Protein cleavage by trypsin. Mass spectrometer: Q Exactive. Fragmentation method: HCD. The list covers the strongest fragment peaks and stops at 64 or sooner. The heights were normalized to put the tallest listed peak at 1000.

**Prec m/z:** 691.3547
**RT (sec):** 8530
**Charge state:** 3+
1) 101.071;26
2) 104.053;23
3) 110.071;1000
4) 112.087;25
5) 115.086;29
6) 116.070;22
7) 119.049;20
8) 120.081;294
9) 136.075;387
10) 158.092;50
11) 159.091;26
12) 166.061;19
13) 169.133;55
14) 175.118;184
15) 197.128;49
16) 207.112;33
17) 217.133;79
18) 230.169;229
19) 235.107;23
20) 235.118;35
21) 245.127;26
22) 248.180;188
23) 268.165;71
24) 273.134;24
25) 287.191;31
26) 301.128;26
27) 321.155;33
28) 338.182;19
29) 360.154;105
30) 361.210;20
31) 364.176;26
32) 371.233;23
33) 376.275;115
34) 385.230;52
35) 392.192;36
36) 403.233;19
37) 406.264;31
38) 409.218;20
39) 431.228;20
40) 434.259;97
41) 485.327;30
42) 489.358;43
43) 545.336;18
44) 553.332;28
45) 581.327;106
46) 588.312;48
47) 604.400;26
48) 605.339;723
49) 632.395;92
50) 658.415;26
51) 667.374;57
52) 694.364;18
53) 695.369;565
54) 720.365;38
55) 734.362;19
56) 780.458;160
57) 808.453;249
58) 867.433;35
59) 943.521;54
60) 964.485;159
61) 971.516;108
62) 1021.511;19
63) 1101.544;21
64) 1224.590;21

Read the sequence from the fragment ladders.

Precursor m/z 691.3547 at 3+ works out to 2071.042 Da neutral mass.

From the C-terminus, the y series, with water plus one proton (19.018) as its origin:
y1 175.118: +156.100 = R
y2 338.182: +163.064 = Y
y3 409.218: +71.036 = A
y5 605.339: +196.121 = possibly P + V (order not shown)
y6 720.365: +115.026 = D
y7 867.433: +147.068 = F
y8 964.485: +97.052 = P
y9 1101.544: +137.059 = H
How far from the last y ion to MH+? 970.51 = a gap, left open

The b-ion series, read from the N-terminus, with a start of 1.007 (one proton):
b1 287.191: +286.184 = G with the terminal +229.16
b2 434.259: +147.068 = F
b3 581.327: +147.068 = F
b4 695.369: +114.042 = N
b5 808.453: +113.084 = L/I
b6 971.516: +163.063 = Y

Partial sequence: (tmt)-GFFNLYHPFD[196.121 Da]AYR. Read L as L or I.

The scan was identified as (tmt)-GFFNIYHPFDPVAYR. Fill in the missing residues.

196.121 = PV (calculated 196.121)
Whole peptide: calculated 2071.052 Da, measured 2071.042.

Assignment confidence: 0.99
Ion assignments: 110.071 (immonium H), 112.087 (immonium R-NH3), 120.081 (immonium F), 136.075 (immonium Y), 158.092 (y1-NH3), 169.133 (internal-PV-CO), 175.118 (y1), 197.128 (internal-PV), 207.112 (internal-AY-CO), 217.133 (internal-PF-CO), 230.169 (whole tag), 235.107 (internal-AY), 235.118 (internal-HP), 245.127 (internal-PF), 268.165 (internal-PVA), 273.134 (internal-YH-CO), 287.191 (b1), 301.128 (internal-YH), 321.155 (y2-NH3), 338.182 (y2), 360.154 (internal-PFD), 392.192 (y3-NH3), 406.264 (a2), 409.218 (y3), 431.228 (internal-PVAY), 434.259 (b2), 553.332 (a3), 581.327 (b3), 588.312 (y5-NH3), 605.339 (y5), 667.374 (a4), 695.369 (b4), 720.365 (y6), 734.362 (b10++), 780.458 (a5), 808.453 (b5), 867.433 (y7), 943.521 (a6), 964.485 (y8), 971.516 (b6), 1101.544 (y9)